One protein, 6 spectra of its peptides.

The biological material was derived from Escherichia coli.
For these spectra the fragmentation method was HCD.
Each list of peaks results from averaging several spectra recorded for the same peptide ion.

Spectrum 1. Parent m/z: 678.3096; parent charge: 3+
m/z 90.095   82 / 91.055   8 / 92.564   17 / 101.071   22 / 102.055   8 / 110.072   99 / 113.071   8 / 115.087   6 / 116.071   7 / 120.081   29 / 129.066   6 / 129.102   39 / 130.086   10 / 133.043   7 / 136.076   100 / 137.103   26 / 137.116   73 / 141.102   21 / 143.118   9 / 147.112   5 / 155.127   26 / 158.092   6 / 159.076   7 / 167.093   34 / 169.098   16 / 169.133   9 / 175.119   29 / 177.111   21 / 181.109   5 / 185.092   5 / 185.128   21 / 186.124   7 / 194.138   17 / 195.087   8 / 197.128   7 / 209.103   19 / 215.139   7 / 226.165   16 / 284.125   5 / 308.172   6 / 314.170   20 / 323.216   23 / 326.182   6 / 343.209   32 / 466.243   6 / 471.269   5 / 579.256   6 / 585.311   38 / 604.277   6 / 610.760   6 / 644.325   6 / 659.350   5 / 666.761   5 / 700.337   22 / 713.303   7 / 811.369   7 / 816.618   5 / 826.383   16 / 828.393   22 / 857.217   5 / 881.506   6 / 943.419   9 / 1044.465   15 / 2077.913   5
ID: GIGHTSC[Carbamidomethyl]LYTDQDNQPAR, 99%
Explained peaks: 101.071 -> imm Q, 110.072 -> imm H, 133.043 -> imm C(cam), 136.076 -> imm Y, 143.118 -> a2, 158.092 -> y1-NH3, 175.119 -> y1, 308.172 -> IGH internal, 326.182 -> y3-NH3, 343.209 -> y3, 466.243 -> b5, 471.269 -> y4, 585.311 -> y5, 604.277 -> y10++, 700.337 -> y6, 713.303 -> b7, 811.369 -> y7-NH3, 826.383 -> b8, 828.393 -> y7, 943.419 -> y8, 1044.465 -> y9

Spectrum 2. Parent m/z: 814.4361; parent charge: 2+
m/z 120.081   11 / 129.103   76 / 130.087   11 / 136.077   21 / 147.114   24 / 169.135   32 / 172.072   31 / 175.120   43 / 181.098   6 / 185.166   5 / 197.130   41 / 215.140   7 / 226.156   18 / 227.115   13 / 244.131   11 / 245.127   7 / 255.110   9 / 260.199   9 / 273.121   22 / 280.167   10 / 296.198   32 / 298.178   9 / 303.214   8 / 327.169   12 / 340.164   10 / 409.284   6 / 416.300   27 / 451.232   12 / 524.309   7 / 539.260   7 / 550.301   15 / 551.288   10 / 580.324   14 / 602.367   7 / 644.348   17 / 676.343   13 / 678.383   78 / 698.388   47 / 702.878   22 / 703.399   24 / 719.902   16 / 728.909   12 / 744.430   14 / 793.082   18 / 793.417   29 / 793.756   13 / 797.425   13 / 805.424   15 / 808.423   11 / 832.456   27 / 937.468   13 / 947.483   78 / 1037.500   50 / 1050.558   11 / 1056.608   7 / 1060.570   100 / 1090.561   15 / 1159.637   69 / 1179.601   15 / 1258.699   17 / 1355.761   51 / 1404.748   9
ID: GNTPVVIDETADIKR, 99%
Explained peaks: 169.135 -> PV-CO internal, 172.072 -> b2, 175.120 -> y1, 197.130 -> PV internal, 245.127 -> a3, 255.110 -> b3-H2O, 273.121 -> b3, 280.167 -> TPV-H2O internal, 296.198 -> PVV internal, 298.178 -> TPV internal, 303.214 -> y2, 409.284 -> PVVI internal, 416.300 -> y3, 451.232 -> b5-H2O, 524.309 -> PVVID internal, 550.301 -> b6-H2O, 551.288 -> b6-NH3, 580.324 -> y10++, 602.367 -> y5, 678.383 -> y12++, 719.902 -> y13-H2O++, 728.909 -> y13++, 832.456 -> y7, 947.483 -> y8, 1060.570 -> y9, 1159.637 -> y10, 1258.699 -> y11, 1355.761 -> y12

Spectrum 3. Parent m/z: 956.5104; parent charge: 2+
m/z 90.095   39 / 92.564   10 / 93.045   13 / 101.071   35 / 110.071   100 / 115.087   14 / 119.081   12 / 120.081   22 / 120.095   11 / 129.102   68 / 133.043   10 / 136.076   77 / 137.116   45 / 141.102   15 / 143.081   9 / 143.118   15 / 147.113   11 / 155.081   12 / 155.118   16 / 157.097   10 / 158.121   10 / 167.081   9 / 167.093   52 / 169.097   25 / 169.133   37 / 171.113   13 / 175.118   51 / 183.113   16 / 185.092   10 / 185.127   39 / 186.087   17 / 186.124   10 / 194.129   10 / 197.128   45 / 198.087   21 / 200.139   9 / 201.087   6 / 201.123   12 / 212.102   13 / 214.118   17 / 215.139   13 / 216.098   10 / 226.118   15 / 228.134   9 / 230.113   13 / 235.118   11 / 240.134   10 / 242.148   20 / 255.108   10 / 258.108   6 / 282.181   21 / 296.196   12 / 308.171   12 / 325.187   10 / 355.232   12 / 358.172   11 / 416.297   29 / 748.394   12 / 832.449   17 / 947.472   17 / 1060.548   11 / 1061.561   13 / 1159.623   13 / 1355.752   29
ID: GVGAGNTPVVIDETADIKR, 99%
Explained peaks: 129.102 -> a2, 157.097 -> b2, 175.118 -> y1, 186.087 -> GAG internal, 186.124 -> a3, 214.118 -> b3, 228.134 -> VGA internal, 296.196 -> PVV internal, 416.297 -> y3, 832.449 -> y7, 947.472 -> y8, 1060.548 -> y9, 1061.561 -> y9 13C, 1159.623 -> y10, 1355.752 -> y12

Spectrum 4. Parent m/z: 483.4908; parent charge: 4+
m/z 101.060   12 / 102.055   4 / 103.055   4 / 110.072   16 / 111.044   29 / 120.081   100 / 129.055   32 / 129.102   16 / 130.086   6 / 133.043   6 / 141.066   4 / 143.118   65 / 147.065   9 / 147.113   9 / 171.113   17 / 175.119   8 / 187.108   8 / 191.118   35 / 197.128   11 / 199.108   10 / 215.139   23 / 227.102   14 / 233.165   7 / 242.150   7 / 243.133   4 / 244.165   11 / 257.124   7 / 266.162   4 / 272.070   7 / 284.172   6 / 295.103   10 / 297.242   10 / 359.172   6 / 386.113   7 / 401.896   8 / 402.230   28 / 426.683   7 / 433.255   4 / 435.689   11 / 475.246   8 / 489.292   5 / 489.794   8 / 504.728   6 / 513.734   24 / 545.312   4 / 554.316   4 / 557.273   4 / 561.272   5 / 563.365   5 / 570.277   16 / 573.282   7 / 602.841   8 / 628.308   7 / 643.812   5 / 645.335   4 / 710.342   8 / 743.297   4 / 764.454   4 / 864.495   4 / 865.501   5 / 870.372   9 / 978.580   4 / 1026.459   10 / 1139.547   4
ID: GIAFANAFLGVC[Carbamidomethyl]HSMAHK, 99%
Explained peaks: 110.072 -> imm H, 120.081 -> imm F, 129.102 -> y1-H2O, 130.086 -> y1-NH3, 133.043 -> imm C(cam), 143.118 -> a2, 147.113 -> y1, 171.113 -> b2, 242.150 -> b3, 257.124 -> ANA internal, 266.162 -> y2-H2O, 284.172 -> y2, 426.683 -> y7-H2O++, 435.689 -> y7++, 504.728 -> y9-H2O++, 513.734 -> y9++, 557.273 -> b6-NH3, 561.272 -> y10-H2O++, 570.277 -> y10++, 573.282 -> y5, 628.308 -> b7-NH3, 643.812 -> y11++, 645.335 -> b7, 710.342 -> y6, 870.372 -> y7, 1026.459 -> y9, 1139.547 -> y10

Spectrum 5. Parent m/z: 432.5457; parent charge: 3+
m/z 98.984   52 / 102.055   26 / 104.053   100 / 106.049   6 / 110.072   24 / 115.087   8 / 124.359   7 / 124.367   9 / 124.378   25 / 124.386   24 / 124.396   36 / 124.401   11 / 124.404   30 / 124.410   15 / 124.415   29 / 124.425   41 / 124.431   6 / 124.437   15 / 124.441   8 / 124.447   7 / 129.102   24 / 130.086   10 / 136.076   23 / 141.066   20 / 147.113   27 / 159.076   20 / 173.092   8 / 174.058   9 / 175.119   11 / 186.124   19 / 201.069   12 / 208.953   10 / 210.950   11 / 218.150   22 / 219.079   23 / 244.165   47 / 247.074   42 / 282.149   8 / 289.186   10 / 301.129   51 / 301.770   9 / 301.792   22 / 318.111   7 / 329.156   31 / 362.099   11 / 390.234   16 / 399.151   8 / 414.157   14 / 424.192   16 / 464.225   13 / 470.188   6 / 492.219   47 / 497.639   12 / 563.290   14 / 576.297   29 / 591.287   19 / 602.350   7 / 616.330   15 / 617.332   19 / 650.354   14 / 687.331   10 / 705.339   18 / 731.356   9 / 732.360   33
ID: GRDYVEGETAAK, 99%
Explained peaks: 102.055 -> imm E, 129.102 -> y1-H2O, 130.086 -> y1-NH3, 136.076 -> imm Y, 147.113 -> y1, 218.150 -> y2, 289.186 -> y3, 329.156 -> b3, 390.234 -> y4, 464.225 -> a4, 492.219 -> b4, 563.290 -> a5, 576.297 -> y6, 591.287 -> b5, 687.331 -> y7-H2O, 705.339 -> y7

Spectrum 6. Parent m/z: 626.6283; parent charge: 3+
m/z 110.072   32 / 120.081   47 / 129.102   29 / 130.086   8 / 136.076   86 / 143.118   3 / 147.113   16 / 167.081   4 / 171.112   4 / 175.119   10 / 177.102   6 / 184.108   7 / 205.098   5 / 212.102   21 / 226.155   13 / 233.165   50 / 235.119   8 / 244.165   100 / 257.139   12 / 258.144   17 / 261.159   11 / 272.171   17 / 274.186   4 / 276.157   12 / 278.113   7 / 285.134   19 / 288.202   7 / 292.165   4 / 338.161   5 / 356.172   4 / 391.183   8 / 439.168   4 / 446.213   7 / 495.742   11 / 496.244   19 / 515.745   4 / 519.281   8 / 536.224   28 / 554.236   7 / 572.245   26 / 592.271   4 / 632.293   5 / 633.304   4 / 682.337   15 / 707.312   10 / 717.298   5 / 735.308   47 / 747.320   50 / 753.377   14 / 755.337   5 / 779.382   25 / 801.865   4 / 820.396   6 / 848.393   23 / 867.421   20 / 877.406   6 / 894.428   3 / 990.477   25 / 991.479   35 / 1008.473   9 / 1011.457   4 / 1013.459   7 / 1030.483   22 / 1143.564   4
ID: HFASEYIYNAYKDEK, 99%
Explained peaks: 110.072 -> imm H, 120.081 -> imm F, 129.102 -> y1-H2O, 130.086 -> y1-NH3, 136.076 -> imm Y, 147.113 -> y1, 257.139 -> a2, 258.144 -> y2-H2O, 276.157 -> y2, 278.113 -> YN internal, 285.134 -> b2, 292.165 -> YK internal, 338.161 -> b3-H2O, 356.172 -> b3, 391.183 -> y3, 515.745 -> y8++, 519.281 -> y4, 554.236 -> b5-H2O, 572.245 -> b5, 682.337 -> y5, 707.312 -> a6, 717.298 -> b6-H2O, 735.308 -> b6, 753.377 -> y6, 801.865 -> b13++, 820.396 -> a7, 848.393 -> b7, 867.421 -> y7, 1011.457 -> b8, 1013.459 -> y8-NH3, 1030.483 -> y8, 1143.564 -> y9

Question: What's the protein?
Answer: Bifunctional aldehyde-alcohol dehydrogenase AdhE (adhE, P0A9Q7).

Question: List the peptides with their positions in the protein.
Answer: HFASEYIYNAYKDEK (70-84), GVGAGNTPVVIDETADIKR (211-229), GNTPVVIDETADIKR (215-229), GIGHTSCLYTDQDNQPAR (364-381), GIAFANAFLGVCHSMAHK (711-728), GRDYVEGETAAK (864-875).

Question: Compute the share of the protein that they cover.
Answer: 82 of its 891 residues (9%).